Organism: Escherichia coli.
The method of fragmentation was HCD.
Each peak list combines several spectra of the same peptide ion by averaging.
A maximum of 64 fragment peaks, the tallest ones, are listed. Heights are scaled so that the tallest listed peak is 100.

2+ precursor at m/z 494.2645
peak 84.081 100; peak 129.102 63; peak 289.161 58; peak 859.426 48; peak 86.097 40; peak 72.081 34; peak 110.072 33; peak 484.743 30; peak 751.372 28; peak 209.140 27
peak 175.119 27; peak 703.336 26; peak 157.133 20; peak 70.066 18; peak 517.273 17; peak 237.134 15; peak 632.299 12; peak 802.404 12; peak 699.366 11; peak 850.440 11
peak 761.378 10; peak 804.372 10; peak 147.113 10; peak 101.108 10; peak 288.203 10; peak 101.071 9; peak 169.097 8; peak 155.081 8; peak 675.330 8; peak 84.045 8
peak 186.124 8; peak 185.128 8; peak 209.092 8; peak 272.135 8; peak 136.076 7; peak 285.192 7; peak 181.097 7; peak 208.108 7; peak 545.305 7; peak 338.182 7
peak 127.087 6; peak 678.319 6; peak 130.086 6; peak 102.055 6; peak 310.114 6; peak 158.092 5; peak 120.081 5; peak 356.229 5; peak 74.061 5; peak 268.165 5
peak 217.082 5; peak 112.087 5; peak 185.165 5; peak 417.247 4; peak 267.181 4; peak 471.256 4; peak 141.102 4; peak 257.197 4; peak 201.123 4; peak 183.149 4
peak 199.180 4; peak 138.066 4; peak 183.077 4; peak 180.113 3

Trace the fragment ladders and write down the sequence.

The precursor ion at m/z 494.2645 carries charge 2+, so its neutral mass is 986.514 Da.

y ladder from the C-terminus, baseline water + proton = 19.018:
y1 175.119: +156.101 = R
y2 289.161: +114.042 = N
y4 517.273: +228.112 = a gap that could be D + L/I, or E + V, or M + P
y5 632.299: +115.026 = D
y6 703.336: +71.037 = A
y7 802.404: +99.068 = V
y8 859.426: +57.022 = G
Beyond the last y ion, up to the whole peptide (MH+): 128.10 = K

b series, read from the N-terminus, beginning at a proton (1.007):
b2 186.124: +185.117 = a gap that could be G + K
b3 285.192: +99.068 = V
b4 356.229: +71.037 = A
b5 471.256: +115.027 = D
b7 699.366: +228.110 = a gap that could be D + L/I, or E + V, or M + P
Mass difference, last b ion to MH+ minus H2O: 270.15 = a gap that could be N + R

Combined: KGVAD<gap 228.110>NR. These steps give only the mass of each gap.

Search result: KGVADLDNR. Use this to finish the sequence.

228.110: LD, 228.111 by calculation
Total: 986.515 Da calculated, 986.514 Da from the precursor.

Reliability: confident, 99%
What each peak is:
mz,ion
72.081,immonium V
84.081,immonium K-NH3
86.097,immonium L/I
101.108,a1
112.087,immonium R-NH3
158.092,y1-NH3
169.097,b2-NH3
175.119,y1
186.124,b2
257.197,a3
267.181,b3-H2O
268.165,b3-NH3
272.135,y2-NH3
285.192,b3
289.161,y2
356.229,b4
471.256,b5
517.273,y4
632.299,y5
699.366,b7
703.336,y6
802.404,y7
859.426,y8